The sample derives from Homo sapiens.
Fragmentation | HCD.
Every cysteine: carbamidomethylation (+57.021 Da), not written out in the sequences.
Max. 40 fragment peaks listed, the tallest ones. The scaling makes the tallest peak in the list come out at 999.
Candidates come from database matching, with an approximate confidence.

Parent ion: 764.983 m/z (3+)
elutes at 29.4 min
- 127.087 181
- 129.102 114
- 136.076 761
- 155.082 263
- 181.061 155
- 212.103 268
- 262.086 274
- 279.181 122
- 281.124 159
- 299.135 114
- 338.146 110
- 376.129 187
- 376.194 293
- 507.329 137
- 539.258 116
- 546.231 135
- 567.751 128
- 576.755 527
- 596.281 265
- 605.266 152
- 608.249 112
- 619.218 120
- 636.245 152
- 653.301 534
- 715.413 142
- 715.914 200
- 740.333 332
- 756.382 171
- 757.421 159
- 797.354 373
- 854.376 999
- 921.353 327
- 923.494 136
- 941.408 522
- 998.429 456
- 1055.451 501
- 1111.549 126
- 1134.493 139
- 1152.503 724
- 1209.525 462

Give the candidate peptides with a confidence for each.
  NM[+15.9949]GGPYGGGNYGPGGSGGSGGYGGRS - 99%

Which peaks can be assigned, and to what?
127.087  GP-CO internal
136.076  imm. Y
155.082  GP internal
212.103  GGP internal
262.086  b2
299.135  PGGS internal
376.129  b4
376.194  y4
539.258  y5
546.231  PYGGGN internal
567.751  y14-H2O^2
576.755  y14^2
596.281  y6
605.266  y15^2
608.249  a6
619.218  b6-NH3
636.245  b6
653.301  y7
740.333  y8
797.354  y9
854.376  y10
921.353  b10
941.408  y11
998.429  y12
1055.451  y13
1134.493  y14-H2O
1152.503  y14
1209.525  y15

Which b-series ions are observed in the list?
b2, b4, b6 and b10.

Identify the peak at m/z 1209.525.
m/z 1209.525 is y15: the last 15 residues (GPGGSGGSGGYGGRS), charge 1+.

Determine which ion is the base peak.
Ion: y10. m/z: 854.376. Corresponds to the last 10 residues (GGSGGYGGRS), charge 1+.